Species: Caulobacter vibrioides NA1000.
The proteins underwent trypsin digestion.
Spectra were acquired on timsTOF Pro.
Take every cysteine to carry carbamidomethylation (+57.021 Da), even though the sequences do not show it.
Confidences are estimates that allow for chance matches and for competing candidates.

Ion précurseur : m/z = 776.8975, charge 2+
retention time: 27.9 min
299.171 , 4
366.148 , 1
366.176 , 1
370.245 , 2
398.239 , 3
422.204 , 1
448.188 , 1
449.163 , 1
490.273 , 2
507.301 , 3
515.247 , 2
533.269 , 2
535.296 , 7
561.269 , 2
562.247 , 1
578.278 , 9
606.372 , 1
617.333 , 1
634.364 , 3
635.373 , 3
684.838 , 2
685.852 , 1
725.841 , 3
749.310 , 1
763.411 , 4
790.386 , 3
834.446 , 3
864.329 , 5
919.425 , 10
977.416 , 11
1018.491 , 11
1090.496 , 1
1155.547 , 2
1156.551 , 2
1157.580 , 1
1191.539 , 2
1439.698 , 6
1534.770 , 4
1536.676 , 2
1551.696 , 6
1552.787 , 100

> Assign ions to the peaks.
533.27 y4, 790.39 y6, 919.43 y7, 1018.49 y8, 1155.55 y9, 578.28 y9++, 684.84 y11++, 1439.70 y12, 299.17 b3, 398.24 b4, 535.30 b5, 634.36 b6, 763.41 b7, 834.45 b8, 617.33 b6-NH3, 370.25 a4, 507.30 a5, 606.37 a6, 1552.79 precursor, 366.18 int HVE, 1156.55 y9 iso1

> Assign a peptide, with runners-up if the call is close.
1. IANVHVEAWQETR, very high, 99%